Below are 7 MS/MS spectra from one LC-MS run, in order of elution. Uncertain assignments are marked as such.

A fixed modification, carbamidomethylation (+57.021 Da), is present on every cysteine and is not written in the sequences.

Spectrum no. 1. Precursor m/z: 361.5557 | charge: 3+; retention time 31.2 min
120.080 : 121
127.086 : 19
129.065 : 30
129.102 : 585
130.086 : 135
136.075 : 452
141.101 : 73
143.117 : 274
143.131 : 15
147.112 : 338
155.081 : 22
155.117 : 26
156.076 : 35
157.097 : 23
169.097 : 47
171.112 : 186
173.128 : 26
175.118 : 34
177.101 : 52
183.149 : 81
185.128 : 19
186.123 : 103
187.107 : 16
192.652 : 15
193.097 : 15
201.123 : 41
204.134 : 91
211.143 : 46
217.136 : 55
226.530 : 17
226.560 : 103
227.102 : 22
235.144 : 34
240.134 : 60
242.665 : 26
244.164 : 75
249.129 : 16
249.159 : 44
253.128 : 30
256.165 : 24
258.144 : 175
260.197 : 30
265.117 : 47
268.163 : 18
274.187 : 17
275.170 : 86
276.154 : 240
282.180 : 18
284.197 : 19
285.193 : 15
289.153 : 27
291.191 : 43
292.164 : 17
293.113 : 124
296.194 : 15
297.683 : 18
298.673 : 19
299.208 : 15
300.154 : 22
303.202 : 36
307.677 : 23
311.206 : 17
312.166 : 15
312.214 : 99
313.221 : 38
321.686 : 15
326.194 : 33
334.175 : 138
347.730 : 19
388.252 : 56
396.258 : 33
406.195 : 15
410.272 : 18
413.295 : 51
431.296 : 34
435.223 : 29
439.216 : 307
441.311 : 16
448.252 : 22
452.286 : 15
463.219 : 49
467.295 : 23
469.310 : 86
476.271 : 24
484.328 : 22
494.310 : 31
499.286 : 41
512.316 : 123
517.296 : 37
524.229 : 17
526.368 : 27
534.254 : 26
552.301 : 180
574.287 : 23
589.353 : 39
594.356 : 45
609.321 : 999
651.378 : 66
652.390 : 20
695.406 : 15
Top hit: KLAVGPELAGK - 99%
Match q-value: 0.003; From protein: Fructose-1,6-bisphosphatase (Ferpe_1596, H9UDR2); Residues: 124-134
What each peak is: y1-H2O at 129.102, y1-NH3 at 130.086, y1 at 147.112, y2-H2O at 186.123, y2-NH3 at 187.107, y2 at 204.134, y3-NH3 at 258.144, y3 at 275.170, b3-NH3 at 296.194, y6-H2O 2+ at 298.673, y6 2+ at 307.677, b3 at 313.221, y4 at 388.252, b5-NH3 at 452.286, b5 at 469.310, y5-H2O at 499.286, y5 at 517.296, b7 at 695.406

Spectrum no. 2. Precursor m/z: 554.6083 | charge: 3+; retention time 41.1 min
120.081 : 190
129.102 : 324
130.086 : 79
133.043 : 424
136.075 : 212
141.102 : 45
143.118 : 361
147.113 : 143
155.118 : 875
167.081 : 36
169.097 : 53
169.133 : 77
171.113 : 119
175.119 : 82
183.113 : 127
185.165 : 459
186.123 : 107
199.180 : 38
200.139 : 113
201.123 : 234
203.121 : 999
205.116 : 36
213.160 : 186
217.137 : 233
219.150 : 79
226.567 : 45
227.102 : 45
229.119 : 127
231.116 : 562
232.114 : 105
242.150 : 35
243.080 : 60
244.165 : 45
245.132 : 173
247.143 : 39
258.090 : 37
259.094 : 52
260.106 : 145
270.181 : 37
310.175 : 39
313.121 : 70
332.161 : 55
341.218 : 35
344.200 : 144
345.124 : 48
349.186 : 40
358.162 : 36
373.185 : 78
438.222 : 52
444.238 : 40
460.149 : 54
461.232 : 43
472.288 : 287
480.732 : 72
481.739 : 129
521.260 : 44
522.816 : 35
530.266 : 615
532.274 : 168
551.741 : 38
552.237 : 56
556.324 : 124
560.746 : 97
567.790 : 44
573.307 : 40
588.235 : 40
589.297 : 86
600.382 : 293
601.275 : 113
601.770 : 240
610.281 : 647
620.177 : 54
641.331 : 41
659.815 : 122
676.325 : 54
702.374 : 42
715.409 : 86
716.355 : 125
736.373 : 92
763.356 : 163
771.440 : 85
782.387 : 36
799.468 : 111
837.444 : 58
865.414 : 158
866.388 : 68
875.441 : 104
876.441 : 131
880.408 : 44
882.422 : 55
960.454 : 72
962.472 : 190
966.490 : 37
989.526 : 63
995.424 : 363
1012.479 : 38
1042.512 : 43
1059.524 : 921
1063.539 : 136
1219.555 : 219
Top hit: VMLVCPSCDKPTRV - 99%
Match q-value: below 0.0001; From protein: Large ribosomal subunit protein uL24 (rplX, H9UD86); Residues: 70-83
What each peak is: imm. C(cam) at 133.043, internal LV-CO at 185.165, a2 at 203.121, internal LV at 213.160, internal ML-CO at 217.137, b2 at 231.116, internal ML at 245.132, internal CP at 258.090, internal VC at 260.106, b3 at 344.200, internal CPS at 345.124, y7 2+ at 438.222, internal PSCD at 460.149, y4 at 472.288, y8 2+ at 481.739, y9-H2O 2+ at 521.260, y9 2+ at 530.266, y5 at 600.382, y10-H2O 2+ at 601.275, y10-NH3 2+ at 601.770, y10 2+ at 610.281, y11 2+ at 659.815, y6 at 715.409, y12 2+ at 716.355, y7 at 875.441, y8 at 962.472, y9 at 1059.524, y10 at 1219.555

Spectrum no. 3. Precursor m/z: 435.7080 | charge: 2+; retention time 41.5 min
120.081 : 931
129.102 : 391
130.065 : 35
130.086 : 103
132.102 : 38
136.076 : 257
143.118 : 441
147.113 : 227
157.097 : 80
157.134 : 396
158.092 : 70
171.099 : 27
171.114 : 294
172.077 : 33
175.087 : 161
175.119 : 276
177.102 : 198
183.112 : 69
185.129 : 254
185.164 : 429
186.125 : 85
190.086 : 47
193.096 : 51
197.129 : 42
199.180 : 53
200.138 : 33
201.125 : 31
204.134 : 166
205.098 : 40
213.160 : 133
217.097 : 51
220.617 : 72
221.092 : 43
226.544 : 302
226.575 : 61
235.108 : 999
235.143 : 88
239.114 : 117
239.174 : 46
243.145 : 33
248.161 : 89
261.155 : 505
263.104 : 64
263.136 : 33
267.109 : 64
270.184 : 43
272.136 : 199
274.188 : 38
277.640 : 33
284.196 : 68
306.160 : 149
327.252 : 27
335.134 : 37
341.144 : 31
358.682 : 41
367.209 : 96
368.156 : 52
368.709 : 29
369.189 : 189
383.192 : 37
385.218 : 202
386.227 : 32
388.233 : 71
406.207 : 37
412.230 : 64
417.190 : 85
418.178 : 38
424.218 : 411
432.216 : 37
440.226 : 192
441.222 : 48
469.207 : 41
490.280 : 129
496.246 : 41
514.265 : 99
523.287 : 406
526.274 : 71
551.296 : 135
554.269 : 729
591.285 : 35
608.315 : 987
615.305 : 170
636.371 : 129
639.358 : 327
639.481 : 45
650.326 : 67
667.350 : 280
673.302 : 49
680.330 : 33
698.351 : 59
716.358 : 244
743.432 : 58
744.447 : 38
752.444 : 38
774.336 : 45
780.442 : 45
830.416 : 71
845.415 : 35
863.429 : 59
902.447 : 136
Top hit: DFGYNVR - 75%
What each peak is: imm. F at 120.081, imm. Y at 136.076, y1-NH3 at 158.092, y1 at 175.119, a2 at 235.108, b2 at 263.104, y2 at 274.188, internal GYN at 335.134, y3 at 388.233, y4 at 551.296, y5-NH3 at 591.285, y5 at 608.315

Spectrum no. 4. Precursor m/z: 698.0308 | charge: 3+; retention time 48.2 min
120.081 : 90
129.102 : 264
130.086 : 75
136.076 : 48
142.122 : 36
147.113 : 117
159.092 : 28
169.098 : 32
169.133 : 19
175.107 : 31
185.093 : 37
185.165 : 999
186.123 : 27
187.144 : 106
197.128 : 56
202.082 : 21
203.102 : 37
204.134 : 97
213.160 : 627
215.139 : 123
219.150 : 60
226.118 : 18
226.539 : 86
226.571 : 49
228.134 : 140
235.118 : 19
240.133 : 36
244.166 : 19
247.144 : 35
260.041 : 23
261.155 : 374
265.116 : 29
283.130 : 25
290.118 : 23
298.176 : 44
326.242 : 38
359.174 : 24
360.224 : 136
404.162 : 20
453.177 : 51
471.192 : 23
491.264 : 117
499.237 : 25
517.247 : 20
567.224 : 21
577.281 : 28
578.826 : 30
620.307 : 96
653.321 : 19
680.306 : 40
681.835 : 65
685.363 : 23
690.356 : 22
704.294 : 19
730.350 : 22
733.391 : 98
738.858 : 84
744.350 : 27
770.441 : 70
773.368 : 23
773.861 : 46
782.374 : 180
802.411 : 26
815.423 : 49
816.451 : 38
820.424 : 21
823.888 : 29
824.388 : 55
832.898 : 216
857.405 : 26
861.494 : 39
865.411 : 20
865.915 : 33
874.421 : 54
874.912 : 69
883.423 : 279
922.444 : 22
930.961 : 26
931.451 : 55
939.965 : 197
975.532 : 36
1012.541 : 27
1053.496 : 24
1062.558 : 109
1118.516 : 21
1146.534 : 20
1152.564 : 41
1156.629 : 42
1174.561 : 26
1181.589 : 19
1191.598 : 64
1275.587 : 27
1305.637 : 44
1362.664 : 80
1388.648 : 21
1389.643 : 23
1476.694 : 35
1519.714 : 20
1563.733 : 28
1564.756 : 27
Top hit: LVITTSNGNESNKLEMVGGK with an M+1 precursor - 99%
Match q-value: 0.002; From protein: DNA mismatch repair protein MutL (mutL, H9UEL6); Residues: 112-131
What each peak is: y1-H2O at 129.102, y1-NH3 at 130.086, y1 at 147.113, internal TT-CO at 175.107, internal TT-H2O at 185.093, a2 at 185.165, y2-H2O at 186.123, internal IT-CO at 187.144, internal IT-H2O at 197.128, internal SN at 202.082, internal TT at 203.102, y2 at 204.134, b2 at 213.160, internal IT at 215.139, y3 at 261.155, b3 at 326.242, y4 at 360.224, y5 at 491.264, y6 at 620.307, y12 2+ at 653.321, y13 2+ at 681.835, y14-NH3 2+ at 730.350, y7 at 733.391, y14 2+ at 738.858, y15-H2O 2+ at 773.368, y15-NH3 2+ at 773.861, y15 2+ at 782.374, y16-H2O 2+ at 823.888, y16-NH3 2+ at 824.388, y16 2+ at 832.898, y8 at 861.494, y17-H2O 2+ at 874.421, y17-NH3 2+ at 874.912, y17 2+ at 883.423, y18-H2O 2+ at 930.961, y18-NH3 2+ at 931.451, y18 2+ at 939.965, y9 at 975.532, y10 at 1062.558, y11 at 1191.598, y12 at 1305.637, y13 at 1362.664, y14 at 1476.694, y15 at 1563.733

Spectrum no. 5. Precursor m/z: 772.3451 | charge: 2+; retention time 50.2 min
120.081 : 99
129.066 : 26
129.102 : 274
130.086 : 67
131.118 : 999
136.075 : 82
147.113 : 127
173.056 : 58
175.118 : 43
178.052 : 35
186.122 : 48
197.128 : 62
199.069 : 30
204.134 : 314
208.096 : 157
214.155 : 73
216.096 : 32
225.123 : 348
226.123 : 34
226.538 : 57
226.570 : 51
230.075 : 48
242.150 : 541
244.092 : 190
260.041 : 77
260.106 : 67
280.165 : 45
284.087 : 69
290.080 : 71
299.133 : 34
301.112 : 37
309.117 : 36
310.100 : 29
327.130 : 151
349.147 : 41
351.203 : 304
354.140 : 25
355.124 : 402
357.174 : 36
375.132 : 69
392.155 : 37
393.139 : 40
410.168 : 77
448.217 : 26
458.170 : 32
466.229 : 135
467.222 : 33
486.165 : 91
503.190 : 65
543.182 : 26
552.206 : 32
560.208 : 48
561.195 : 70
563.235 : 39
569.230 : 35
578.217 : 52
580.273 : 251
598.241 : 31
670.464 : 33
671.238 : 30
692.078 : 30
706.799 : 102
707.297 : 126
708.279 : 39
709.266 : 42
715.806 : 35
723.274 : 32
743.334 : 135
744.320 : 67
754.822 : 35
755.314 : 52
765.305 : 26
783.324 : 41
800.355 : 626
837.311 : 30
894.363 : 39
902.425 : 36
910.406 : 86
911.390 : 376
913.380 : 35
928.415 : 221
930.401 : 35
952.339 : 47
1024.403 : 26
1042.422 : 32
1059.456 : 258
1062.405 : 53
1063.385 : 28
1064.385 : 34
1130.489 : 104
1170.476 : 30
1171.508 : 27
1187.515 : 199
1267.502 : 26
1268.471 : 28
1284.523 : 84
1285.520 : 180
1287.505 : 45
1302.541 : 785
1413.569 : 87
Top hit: LQN[+0.9840]GAMQGYNDFGK - 99%
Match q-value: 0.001; From protein: Phospholipid-binding protein, PBP family (Ferpe_0486, H9UAT1); Residues: 81-94
What each peak is: imm. F at 120.081, internal GA at 129.066, y1-H2O at 129.102, y1-NH3 at 130.086, imm. Y at 136.075, y1 at 147.113, internal N[+0.9840]G at 173.056, y2-H2O at 186.122, y2 at 204.134, a2 at 214.155, internal QN[+0.9840]-CO at 216.096, b2-NH3 at 225.123, internal ND at 230.075, b2 at 242.150, internal QN[+0.9840] at 244.092, internal MQ at 260.106, internal QN[+0.9840]G at 301.112, y3 at 351.203, b3 at 357.174, internal N[+0.9840]GAM at 375.132, internal YND at 393.139, y4-H2O at 448.217, y4 at 466.229, b5-H2O at 467.222, y5 at 580.273, y13-H2O 2+ at 706.799, y13-NH3 2+ at 707.297, y13 2+ at 715.806, y6 at 743.334, y7-NH3 at 783.324, y7 at 800.355, y8-H2O at 910.406, y8-NH3 at 911.390, y8 at 928.415, y9-NH3 at 1042.422, y9 at 1059.456, y10 at 1130.489, y11 at 1187.515, y12-H2O at 1284.523, y12-NH3 at 1285.520, y12 at 1302.541, y13-NH3 at 1413.569

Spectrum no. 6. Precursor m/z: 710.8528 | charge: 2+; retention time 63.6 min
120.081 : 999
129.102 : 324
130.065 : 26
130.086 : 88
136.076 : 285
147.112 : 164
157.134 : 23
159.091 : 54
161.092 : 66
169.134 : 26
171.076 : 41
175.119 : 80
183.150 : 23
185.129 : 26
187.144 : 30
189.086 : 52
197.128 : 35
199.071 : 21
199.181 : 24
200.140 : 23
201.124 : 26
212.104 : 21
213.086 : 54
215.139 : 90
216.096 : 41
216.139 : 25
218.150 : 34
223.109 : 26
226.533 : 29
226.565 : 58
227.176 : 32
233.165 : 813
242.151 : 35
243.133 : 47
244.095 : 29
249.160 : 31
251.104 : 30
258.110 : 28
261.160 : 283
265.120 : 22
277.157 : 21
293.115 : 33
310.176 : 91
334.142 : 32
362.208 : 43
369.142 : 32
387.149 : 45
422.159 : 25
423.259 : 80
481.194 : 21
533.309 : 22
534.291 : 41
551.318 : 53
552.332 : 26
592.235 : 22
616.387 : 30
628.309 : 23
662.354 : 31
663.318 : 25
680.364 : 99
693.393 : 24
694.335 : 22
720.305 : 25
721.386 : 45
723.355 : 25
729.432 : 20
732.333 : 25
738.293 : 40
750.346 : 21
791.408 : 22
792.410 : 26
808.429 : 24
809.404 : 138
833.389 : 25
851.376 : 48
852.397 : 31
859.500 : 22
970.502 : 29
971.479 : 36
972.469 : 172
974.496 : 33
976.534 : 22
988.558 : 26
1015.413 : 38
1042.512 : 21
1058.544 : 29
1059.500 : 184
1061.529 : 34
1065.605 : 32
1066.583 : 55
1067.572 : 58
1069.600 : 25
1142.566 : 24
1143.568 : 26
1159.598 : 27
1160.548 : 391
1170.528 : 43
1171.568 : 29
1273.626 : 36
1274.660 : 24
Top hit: FLTSYEQ[+0.9840]QLYK - 99%
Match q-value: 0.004; From protein: Carbohydrate ABC transporter substrate-binding protein, CUT1 family (Ferpe_0504, H9UAU9); Residues: 323-333
What each peak is: imm. F at 120.081, y1-H2O at 129.102, y1-NH3 at 130.086, imm. Y at 136.076, y1 at 147.112, internal TS-CO at 161.092, internal TS-H2O at 171.076, internal LT-CO at 187.144, internal TS at 189.086, internal LT-H2O at 197.128, internal LT at 215.139, internal SY-CO at 223.109, a2 at 233.165, internal QL at 242.151, internal LY-CO at 249.160, internal SY at 251.104, internal Q[+0.9840]Q at 258.110, b2 at 261.160, internal YE-CO at 265.120, internal LY at 277.157, internal YE at 293.115, y2 at 310.176, b3 at 362.208, internal EQ[+0.9840]Q-H2O at 369.142, internal EQ[+0.9840]Q at 387.149, internal YEQ[+0.9840] at 422.159, y3 at 423.259, internal TSYE at 481.194, y4-H2O at 533.309, y4-NH3 at 534.291, y4 at 551.318, y10-H2O 2+ at 628.309, y5 at 680.364, y6 at 809.404, y7 at 972.469, y8 at 1059.500, y9 at 1160.548, y10 at 1273.626

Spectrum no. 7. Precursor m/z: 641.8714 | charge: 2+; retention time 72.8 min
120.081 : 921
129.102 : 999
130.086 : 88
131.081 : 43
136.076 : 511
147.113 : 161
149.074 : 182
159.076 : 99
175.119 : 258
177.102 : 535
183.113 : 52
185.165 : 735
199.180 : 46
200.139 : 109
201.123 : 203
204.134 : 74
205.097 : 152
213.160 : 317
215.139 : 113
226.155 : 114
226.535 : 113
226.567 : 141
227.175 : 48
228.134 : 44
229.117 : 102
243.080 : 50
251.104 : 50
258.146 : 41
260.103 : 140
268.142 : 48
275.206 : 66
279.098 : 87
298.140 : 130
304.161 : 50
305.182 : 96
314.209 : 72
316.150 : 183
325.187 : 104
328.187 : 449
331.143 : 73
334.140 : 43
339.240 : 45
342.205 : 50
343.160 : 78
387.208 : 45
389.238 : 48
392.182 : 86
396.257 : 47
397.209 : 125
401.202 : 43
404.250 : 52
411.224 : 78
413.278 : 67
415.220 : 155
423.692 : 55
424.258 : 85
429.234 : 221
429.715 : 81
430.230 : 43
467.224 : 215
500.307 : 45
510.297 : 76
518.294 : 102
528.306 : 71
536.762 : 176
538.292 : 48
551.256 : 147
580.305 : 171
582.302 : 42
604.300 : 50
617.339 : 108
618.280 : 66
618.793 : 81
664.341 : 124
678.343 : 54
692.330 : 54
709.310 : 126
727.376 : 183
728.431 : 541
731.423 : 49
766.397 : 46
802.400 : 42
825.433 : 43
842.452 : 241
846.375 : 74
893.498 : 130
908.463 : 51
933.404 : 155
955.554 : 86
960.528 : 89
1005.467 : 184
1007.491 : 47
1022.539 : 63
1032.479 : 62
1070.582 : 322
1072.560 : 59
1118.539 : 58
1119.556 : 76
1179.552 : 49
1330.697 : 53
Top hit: LVDLNPLNVTGK - 99%
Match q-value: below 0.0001; From protein: Serine hydroxymethyltransferase (glyA, H9UAC1); Residues: 316-327
What each peak is: y1-H2O at 129.102, y1-NH3 at 130.086, y1 at 147.113, a2 at 185.165, y2 at 204.134, b2 at 213.160, internal VTG at 258.146, y3 at 305.182, internal LNP at 325.187, b3 at 328.187, internal DLN at 343.160, y4 at 404.250, internal PLNV at 424.258, y5 at 518.294, b5-NH3 at 538.292, y7 at 728.431, y9 at 955.554, y10 at 1070.582

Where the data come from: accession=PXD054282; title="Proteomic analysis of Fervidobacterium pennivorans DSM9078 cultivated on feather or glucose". Sample source (organism): Fervidobacterium pennivorans DSM 9078. Sample conditions: strain: DSM 9078; genome: CP003260. Digestion: trypsin. The experiment used Orbitrap Exploris 480 as its mass spectrometer.